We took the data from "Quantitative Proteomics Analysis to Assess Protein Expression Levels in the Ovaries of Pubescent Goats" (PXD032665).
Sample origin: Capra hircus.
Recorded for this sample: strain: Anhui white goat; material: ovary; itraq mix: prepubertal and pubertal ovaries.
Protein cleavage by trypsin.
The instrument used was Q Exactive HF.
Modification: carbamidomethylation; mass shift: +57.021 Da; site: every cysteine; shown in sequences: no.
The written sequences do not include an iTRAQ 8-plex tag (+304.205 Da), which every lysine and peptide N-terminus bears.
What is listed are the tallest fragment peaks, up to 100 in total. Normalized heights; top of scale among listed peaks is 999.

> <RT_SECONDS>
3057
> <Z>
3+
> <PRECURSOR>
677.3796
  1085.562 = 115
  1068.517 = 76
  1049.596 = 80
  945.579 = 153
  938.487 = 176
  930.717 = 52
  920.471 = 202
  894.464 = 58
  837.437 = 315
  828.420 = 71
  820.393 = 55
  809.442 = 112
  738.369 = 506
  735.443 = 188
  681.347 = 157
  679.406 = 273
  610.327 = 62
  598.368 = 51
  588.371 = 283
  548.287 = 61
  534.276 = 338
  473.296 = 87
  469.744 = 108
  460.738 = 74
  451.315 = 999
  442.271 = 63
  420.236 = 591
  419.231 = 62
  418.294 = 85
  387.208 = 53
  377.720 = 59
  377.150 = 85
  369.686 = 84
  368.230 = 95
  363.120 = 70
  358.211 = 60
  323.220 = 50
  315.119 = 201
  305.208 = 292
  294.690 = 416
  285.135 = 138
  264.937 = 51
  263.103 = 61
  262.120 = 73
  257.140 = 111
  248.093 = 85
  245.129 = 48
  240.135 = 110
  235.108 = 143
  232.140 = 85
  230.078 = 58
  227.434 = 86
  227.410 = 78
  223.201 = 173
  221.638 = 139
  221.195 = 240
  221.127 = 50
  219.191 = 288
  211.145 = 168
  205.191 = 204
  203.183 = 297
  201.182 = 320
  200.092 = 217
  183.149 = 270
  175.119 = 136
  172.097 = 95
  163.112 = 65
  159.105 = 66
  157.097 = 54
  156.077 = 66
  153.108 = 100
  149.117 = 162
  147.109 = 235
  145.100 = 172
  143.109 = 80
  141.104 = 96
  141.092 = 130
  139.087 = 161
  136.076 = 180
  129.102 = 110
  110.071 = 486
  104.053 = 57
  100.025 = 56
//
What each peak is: y1 451.315, b1 420.236, b4 738.369, imm H 110.071, y2(2+) 294.690, b2 534.276, b5 837.437, tag ion 305.208, y2 588.371, PI-CO internal 183.149, b6-H2O 920.471, y3 735.443, b6 938.487, PI internal 211.145, b3 681.347, y5 945.579, FH internal 285.135, b7 1085.562, a5 809.442, FH-CO internal 257.140, GV-CO internal 129.102, y3(2+) 368.230, y5(2+) 473.296, b7-NH3 1068.517, NF internal 262.120, FPI internal 358.211, GV internal 157.097, FP internal 245.129
Hits:
#1 N[+0.9840]NFGVTFPIFHK (0.95)
Modifications: deamidation on N1
Elemental formula: C83[13C]14H144N22[15N]2O23
Precursor error: -3.8 ppm
Share of listed intensity explained: 51%
Protein's organism: Capra hircus